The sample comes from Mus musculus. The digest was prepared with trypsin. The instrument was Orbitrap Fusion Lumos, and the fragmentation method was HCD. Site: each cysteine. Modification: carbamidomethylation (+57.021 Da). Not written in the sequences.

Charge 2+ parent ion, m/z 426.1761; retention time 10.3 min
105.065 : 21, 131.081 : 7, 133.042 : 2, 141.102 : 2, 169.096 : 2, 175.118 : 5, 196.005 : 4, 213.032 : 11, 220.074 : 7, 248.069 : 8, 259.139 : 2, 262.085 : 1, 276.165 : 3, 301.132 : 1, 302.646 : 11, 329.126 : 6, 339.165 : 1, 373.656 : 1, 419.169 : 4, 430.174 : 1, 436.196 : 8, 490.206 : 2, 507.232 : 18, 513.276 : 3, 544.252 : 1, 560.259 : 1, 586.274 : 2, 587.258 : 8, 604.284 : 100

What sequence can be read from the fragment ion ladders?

Precursor neutral mass is 850.338 Da (m/z 426.1761, charge state 2+).

Take water plus a proton (19.018) as the start and read the y series from the C-terminus:
y1 175.118: +156.100 = R
y2 276.165: +101.047 = T
y3 436.196: +160.031 = C(+57.02)
y4 507.232: +71.036 = A
y5 604.284: +97.052 = P
Subtract the last y ion from the whole peptide (MH+): 247.06 = a mass that would fit C(+57.02) + S

Putting the steps together: [gap 247.06]PACTR. This is not a full sequence.

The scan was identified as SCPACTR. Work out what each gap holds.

Gap 247.06 -> SC(cam) (247.063)
Peptide mass: 850.343 Da (calculated).

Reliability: firm
Peak identities:
175.118: y1
276.165: y2
436.196: y3
507.232: y4
604.284: y5
302.646: y5++
248.069: b2
259.139: y2-NH3
419.169: y3-NH3
490.206: y4-NH3
586.274: y5-H2O
587.258: y5-NH3
373.656: y6-H2O++
220.074: a2
141.102: int(PA-CO)
169.096: int(PA)
262.085: int(CT)
329.126: int(CPA)
430.174: int(PACT)
133.042: imm. C(cam)